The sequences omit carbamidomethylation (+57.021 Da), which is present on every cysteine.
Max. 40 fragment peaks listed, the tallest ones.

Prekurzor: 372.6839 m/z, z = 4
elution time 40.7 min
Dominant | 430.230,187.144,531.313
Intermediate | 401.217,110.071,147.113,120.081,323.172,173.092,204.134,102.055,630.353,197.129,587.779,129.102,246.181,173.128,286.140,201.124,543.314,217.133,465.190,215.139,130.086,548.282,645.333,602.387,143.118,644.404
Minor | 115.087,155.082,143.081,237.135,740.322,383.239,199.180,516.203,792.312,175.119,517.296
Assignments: imm. H 110.071, y1 147.113, imm. F 120.081, a2 173.092, imm. E 102.055, y9²⁺ 587.779, y1-H2O 129.102, y2 246.181, y1-NH3 130.086, y3 383.239, internal DRED 516.203
Best match: AELDREDFEHVK
How sure: good, 90%
Other contenders: nothing close
Modified residues: none
Mass error: +0.9 ppm
Explained intensity: 28%
Protein match: Cadherin-1 (CDH1, P12830)
Species: Homo sapiens

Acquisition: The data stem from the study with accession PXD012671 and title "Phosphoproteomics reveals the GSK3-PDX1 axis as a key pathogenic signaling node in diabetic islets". Species in the dataset: Homo sapiens and Mus musculus. The sample: material: pancreatic islets. The proteins underwent trypsin digestion. Note that the data were acquired on Q Exactive with HCD fragmentation.